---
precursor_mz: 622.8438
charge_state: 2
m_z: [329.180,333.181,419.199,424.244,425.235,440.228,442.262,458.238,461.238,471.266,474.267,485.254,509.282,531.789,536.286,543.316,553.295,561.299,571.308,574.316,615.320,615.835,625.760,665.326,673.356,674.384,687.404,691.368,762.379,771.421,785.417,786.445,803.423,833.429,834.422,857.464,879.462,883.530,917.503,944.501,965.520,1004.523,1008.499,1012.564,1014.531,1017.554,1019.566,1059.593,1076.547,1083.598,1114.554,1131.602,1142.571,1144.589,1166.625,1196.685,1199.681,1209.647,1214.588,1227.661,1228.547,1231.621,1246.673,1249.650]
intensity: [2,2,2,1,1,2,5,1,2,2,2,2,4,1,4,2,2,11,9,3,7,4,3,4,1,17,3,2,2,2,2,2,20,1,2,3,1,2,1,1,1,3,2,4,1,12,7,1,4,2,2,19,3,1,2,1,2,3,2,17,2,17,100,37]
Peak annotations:
y4	474.267
y5 +S	561.299
y6 +L	674.384
y7 +E	803.423
y8 +K[hydroxyisobutyryl]	1017.554
y8^2	509.282
y9 +N	1131.602
b3 +INK[hydroxyisobutyryl]	442.262
b4 +E	571.308
b6 +LS	771.421
y6-17^2	329.180
y7-18	785.417
b3-17	425.235
b4-18	553.295
a4	543.316
Likeliest peptide: INK[hydroxyisobutyryl]ELSDLAR
Conf.: fairly high
Formula: C53H93N15O19
Theoretical neutral mass: 1243.6772 Da
Mass error: -3.3 ppm
Protein match: Ubiquitin-conjugating enzyme E2 D3 (Ube2d3, P61079)
Observed mass: 1243.673 Da

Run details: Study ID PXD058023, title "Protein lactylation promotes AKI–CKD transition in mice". Species sampled: Mus musculus. Proteins were proteolysed with trypsin. Note that the instrument was timsTOF Pro. Charge deconvolution was applied to those fragments whose charge was readable.